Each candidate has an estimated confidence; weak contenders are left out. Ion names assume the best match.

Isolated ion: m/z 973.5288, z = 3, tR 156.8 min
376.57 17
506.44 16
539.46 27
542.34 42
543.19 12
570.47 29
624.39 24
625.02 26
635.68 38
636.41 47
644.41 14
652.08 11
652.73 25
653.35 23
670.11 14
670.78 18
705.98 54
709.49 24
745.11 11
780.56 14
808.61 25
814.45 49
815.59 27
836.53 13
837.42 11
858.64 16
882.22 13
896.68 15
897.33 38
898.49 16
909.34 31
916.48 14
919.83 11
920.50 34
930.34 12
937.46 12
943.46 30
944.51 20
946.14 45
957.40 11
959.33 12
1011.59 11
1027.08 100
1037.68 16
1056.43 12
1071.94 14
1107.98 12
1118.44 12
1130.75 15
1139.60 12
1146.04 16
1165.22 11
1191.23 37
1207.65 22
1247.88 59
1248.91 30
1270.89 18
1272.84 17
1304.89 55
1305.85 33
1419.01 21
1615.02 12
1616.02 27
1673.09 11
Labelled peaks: y1+ at 376.57, y2+ at 539.46, y3+ at 652.73, y4+ at 780.56, y5+ at 909.34, y6+ at 1037.68, y8+ at 1247.88, y9+ at 1304.89, y10++ at 709.49, y11++ at 745.11, b4+ at 542.34, b9+ at 1139.60, b10+ at 1270.89, b13+ at 1615.02, b14++ at 836.53, b4+ M+1 at 543.19, y8+ M+1 at 1248.91, y9+ M+1 at 1305.85
Possible identities:
* [TMT6plex]-GAALPC[Carbamidomethyl]VLQMC[Carbamidomethyl]ALGPLQEQLYK[TMT6plex] | 0.99
Modified residues: a TMT 6/10/11-plex tag on the N-terminus, carbamidomethylation on C6, carbamidomethylation on C11 and a TMT 6/10/11-plex tag on K22; Elemental formula: C124[13C]8H218N30[15N]2O35S3; Explained intensity: 30%; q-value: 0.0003; Protein's organism: Paratrimastix pyriformis

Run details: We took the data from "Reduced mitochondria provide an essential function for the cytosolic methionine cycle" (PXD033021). The biological source of the sample is Paratrimastix pyriformis. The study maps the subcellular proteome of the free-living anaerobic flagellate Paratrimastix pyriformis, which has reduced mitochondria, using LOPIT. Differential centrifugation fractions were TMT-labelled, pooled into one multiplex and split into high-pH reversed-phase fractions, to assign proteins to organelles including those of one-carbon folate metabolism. Experimental condition: material: cells; tmt channels: differential centrifugation subcellular fractions (LOPIT). The proteins were cleaved with trypsin. Setup: Orbitrap Fusion, CID. Fragment tolerance: 0.5 m/z.